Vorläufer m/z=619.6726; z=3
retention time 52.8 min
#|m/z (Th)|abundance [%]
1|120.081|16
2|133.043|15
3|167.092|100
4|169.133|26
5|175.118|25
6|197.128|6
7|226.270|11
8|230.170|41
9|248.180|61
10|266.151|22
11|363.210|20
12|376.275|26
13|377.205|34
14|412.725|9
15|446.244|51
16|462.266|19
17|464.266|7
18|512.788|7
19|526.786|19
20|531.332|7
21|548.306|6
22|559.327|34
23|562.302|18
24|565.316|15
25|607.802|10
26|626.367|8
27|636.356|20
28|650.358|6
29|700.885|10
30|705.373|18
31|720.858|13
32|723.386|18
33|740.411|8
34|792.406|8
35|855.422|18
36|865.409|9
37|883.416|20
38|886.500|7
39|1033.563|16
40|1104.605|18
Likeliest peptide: [+229.1629]-TDLH[+57.0215]AFENLEIIR
Probability: 0.90
Molecular formula: C80[13C]4H134N21[15N]O25
Intensity explained: 33%
Backbone bonds with an ion: 7 of 12
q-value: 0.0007
Neutral mass: 1855.996 Da
Labelled peaks: b2 446.244, tag ion 230.170, b3 559.327, b4^2 377.205, y1 175.118, y9 1104.605, y8 1033.563, imm. F 120.081, b8^2 607.802, b5^2 412.725, a3 531.332, y7 886.500

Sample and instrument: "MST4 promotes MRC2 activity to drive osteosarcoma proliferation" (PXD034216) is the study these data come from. Origin (species): Homo sapiens. Cleaved with trypsin. Acquired on Orbitrap Fusion with HCD.